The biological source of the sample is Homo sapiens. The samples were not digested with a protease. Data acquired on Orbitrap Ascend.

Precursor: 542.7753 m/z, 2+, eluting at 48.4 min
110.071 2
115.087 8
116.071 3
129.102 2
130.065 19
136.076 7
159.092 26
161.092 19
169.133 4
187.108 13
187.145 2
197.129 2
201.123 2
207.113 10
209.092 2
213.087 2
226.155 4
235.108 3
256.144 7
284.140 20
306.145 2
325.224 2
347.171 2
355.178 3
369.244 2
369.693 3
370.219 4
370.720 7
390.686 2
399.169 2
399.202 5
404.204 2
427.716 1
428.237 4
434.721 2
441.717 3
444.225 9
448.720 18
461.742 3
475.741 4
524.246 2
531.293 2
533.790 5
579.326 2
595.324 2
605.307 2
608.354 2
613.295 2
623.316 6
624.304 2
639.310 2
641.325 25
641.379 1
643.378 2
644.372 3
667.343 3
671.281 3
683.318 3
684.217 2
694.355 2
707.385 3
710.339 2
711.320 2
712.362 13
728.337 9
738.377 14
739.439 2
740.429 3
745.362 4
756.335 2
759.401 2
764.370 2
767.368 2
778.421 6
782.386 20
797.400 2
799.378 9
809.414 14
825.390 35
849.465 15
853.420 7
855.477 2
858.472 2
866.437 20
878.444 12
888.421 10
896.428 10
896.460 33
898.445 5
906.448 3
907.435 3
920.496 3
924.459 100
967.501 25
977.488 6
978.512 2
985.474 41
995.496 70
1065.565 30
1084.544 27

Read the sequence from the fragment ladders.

The precursor ion at m/z 542.7753 carries charge 2+, so its neutral mass is 1083.536 Da.

Series: y; read from: C-terminus; start: water plus a proton (19.018):
y2 161.092: +142.074 = a mass that would fit A + A
y3 347.171: +186.079 = W
y4 444.225: +97.054 = P
y ion 888.421: +444.196 = a gap, left open
y ion 985.474: +97.053 = P
Difference between MH+ and the last y ion: 99.07 = V

b series read N-terminus first; origin at a proton (1.007):
b2 197.129: +196.122 = a gap that may be P + V (this step gives no order)
b3 325.224: +128.095 = K
b ion 641.325: +316.101 = a gap, left open
b ion 738.377: +97.052 = P
b ion 924.459: +186.082 = W
b ion 995.496: +71.037 = A
Whole peptide (MH+, less water) minus the last b ion: 71.04 = A

Result: VPK<316.101>PWAA, incomplete where a mass is shown.

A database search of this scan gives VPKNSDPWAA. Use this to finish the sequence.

NSD accounts for the 316.101 gap (calc. 316.102).
The peptide's calculated mass is 1083.535 Da.

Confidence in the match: 0.99
Peak annotations:
mz,ion
159.09,imm. W
161.09,y2
169.13,a2
197.13,b2
325.22,b3
347.17,y3
355.18,internal-PWA
369.69,b7^2
399.17,internal-DPW
444.23,y4
623.32,b6-H2O
624.30,b6-NH3
639.31,internal-PKNSDP
641.33,b6
738.38,b7
888.42,y8
896.46,a8
906.45,b8-H2O
907.44,b8-NH3
924.46,b8
967.50,a9
977.49,b9-H2O
985.47,y9
995.50,b9
1084.54,precursor